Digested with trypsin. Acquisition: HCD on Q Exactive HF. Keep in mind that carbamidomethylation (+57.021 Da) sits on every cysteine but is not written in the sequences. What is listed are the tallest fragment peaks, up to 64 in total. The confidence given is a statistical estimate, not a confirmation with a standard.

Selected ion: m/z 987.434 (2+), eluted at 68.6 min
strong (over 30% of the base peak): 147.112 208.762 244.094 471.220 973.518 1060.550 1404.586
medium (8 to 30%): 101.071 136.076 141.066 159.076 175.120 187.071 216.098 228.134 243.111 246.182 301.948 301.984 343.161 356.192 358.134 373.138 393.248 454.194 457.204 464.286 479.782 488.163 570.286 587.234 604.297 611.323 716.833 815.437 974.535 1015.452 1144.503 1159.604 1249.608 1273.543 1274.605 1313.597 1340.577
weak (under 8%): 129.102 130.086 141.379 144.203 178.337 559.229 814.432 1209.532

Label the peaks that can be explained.
101.071 -> imm. Q | 129.102 -> y1-H2O | 130.086 -> y1-NH3 | 147.112 -> y1 | 228.134 -> b2 | 246.182 -> y2 | 343.161 -> int. QDV | 356.192 -> b3 | 358.134 -> int. NQD | 393.248 -> y3 | 454.194 -> b4-NH3 | 457.204 -> int. NQDV | 464.286 -> y4 | 471.220 -> b4 | 570.286 -> b5 | 611.323 -> y5 | 1015.452 -> y8 | 1144.503 -> y9 | 1273.543 -> y10 | 1340.577 -> y11-CH4SO | 1404.586 -> y11

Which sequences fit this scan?
LNQDVMEEM(+15.99)EQM(+15.99)AFVK
How sure: 0.99
Lower-ranked matches: n/a

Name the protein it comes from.
L-gulonolactone oxidase 3 (GULLO3, Q9LYD8), residues 464 to 479 (not unique: other genes encoding it, 3).

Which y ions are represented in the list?
y1, y2, y3, y4, y5, y8, y9, y10 and y11.

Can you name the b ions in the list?
b2, b3, b4 and b5.